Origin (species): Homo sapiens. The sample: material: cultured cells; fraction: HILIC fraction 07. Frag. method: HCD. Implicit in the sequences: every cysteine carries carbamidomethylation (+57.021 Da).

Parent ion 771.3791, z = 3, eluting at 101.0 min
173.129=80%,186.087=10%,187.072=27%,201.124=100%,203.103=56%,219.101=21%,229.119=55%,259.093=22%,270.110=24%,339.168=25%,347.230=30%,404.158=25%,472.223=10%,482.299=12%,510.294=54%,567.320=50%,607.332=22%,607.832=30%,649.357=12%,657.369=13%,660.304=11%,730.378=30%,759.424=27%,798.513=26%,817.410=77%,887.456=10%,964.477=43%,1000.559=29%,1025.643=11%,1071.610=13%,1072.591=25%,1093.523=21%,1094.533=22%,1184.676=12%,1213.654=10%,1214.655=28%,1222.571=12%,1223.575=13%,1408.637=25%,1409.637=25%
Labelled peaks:
y3 +SLK: 347.230
y4 +Y: 510.294
y5 +G: 567.320
y6 +Y: 730.378
y7 +S: 817.410
y8 +F: 964.477
y9 +E: 1093.523
y10 +E: 1222.571
y12 +GE: 1408.637
b2 +SL: 201.124
b7-H2O: 660.304
a2: 173.129
GE internal: 187.072
TT internal: 203.103
EE internal: 259.093
y9 13C: 1094.533
y10 13C: 1223.575
y12 13C: 1409.637
Putative peptide: SLTTSGMLLGEEEFSYGYSLK (near certain)
PTMs: none; Formula: C103H158N22O36S; Bond coverage: 10 of 20; From protein: Heterogeneous nuclear ribonucleoprotein U (HNRNPU, Q00839); Order taken from the database: S1-L2, T3-L9, G10-E11, S19-K21